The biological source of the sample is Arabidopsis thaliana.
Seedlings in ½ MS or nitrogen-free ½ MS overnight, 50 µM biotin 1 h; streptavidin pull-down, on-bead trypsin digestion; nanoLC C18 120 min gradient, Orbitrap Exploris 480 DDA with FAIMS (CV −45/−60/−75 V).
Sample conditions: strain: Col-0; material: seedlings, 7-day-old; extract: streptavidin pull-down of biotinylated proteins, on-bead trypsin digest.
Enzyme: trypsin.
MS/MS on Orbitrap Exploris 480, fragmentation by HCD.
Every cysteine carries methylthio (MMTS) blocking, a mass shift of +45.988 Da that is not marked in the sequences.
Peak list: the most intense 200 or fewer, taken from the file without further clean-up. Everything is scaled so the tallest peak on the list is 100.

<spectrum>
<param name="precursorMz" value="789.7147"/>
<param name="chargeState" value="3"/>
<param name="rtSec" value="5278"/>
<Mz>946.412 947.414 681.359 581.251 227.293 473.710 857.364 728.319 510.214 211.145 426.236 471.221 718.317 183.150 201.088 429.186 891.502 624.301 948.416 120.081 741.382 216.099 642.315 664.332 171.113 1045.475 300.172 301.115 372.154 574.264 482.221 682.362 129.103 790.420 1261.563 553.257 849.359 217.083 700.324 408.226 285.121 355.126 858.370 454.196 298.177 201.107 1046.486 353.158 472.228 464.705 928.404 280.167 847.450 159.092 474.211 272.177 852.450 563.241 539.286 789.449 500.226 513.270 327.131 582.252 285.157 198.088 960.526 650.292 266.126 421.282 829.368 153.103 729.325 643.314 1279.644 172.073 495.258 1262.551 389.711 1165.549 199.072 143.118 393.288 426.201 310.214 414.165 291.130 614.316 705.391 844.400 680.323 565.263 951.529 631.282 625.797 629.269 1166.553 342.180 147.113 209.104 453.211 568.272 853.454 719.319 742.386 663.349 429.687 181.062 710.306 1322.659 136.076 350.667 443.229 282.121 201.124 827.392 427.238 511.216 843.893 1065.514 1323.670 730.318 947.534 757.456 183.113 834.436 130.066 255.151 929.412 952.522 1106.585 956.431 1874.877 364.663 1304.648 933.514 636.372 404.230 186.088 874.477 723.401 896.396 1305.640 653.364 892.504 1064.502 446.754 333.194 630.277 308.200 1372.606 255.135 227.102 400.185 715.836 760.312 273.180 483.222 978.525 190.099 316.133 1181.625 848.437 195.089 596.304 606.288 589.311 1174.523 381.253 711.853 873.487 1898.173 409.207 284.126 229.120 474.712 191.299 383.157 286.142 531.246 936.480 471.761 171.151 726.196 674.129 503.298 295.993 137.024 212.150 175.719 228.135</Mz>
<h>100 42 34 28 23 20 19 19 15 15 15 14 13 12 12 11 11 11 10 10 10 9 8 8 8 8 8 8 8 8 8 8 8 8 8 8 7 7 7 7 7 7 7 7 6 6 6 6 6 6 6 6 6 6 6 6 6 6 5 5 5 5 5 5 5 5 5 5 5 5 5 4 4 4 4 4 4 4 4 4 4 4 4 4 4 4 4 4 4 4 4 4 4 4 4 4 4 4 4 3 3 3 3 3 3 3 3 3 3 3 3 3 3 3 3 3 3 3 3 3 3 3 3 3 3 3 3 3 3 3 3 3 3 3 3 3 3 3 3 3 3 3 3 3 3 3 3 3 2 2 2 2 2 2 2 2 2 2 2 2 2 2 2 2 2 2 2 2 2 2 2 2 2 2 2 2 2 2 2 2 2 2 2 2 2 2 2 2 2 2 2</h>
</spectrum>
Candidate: VANGEPLPLSQSEVPMSGHAFEA
ID confidence: high, 99%
PTMs: none
Formula: C103H159N27O35S
Intensity explained: 53%
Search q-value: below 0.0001
Neutral mass: 2366.122 Da
Cleavage: one end was not made by the enzyme
Order not shown by the fragments: V1-A2, P8-L9, H19-A23
Ions assigned:
mz,ion
574.26,y5
631.28,y6
718.32,y7
849.36,y8
946.41,y9
473.71,y9(2+)
1045.48,y10
1174.52,y11
1261.56,y12
843.89,y16(2+)
171.11,b2
285.16,b3
342.18,b4
471.22,b5
568.27,b6
681.36,b7
891.50,b9
978.53,b10
1106.59,b11
1322.66,b13
201.09,y2-18
928.40,y9-18
464.71,y9-18(2+)
730.32,y14-17(2+)
153.10,b2-18
453.21,b5-18
454.20,b5-17
663.35,b7-18
664.33,b7-17
873.49,b9-18
874.48,b9-17
960.53,b10-18
1304.65,b13-18
143.12,a2
443.23,a5
653.36,a7
266.13,int(GHA)
280.17,int(PLS-18)
282.12,int(SGH)
284.13,int(GEP)
298.18,int(PLS)
301.12,int(NGE)
308.20,int(PLP)
316.13,int(PMS)
353.16,int(SGHA)
372.15,int(ANGE)
421.28,int(PLPL)
426.24,int(PLSQ)
510.21,int(PMSGH)
513.27,int(PLSQS)
581.25,int(PMSGHA)
636.37,int(PLPLSQ)
642.32,int(PLSQSE)
120.08,Imm-F
427.24,int(PLSQ) M+1
472.23,b5 M+1
474.21,y9(2+) M+1
474.71,y9(2+) M+2
511.22,int(PMSGH) M+1
582.25,int(PMSGHA) M+1
643.31,int(PLSQSE) M+1
682.36,b7 M+1
719.32,y7 M+1
844.40,y16(2+) M+1
892.50,b9 M+1
929.41,y9-18 M+1
947.41,y9 M+1
948.42,y9 M+2
1046.49,y10 M+1
1305.64,b13-18 M+1
1323.67,b13 M+1